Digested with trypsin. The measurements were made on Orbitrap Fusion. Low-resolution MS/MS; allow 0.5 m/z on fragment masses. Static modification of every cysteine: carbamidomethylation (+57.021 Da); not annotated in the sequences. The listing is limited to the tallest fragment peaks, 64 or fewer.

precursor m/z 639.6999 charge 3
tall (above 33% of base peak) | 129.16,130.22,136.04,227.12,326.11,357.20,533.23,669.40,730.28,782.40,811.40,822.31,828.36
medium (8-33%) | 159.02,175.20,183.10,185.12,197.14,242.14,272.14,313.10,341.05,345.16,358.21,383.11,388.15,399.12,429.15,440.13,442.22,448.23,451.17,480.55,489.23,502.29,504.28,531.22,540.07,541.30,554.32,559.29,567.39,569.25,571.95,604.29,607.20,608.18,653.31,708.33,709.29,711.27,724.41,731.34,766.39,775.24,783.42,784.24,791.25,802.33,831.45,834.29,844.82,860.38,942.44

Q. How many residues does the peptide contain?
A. The peptide has 16 residues.

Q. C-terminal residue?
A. Residue: lysine (K).

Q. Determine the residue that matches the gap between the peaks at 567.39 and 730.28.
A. Subtraction gives 162.89, which matches the residue mass of tyrosine (Y) (163.06).

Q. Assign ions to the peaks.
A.
357.20 y3 +PIK
541.30 y5 +AL
669.40 y6 +Q
782.40 y7 +L
242.14 b2 +KL
567.39 b5 +PEV
730.28 b6 +Y
504.28 b8 2+ +NY
724.41 b12 2+
451.17 b4-NH3
559.29 b9-H2O 2+
136.04 imm(Y)
358.21 y3 iso1
783.42 y7 iso1

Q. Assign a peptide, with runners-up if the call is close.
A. KLPEVYNYQLQALPIK
Chance of being right: 99%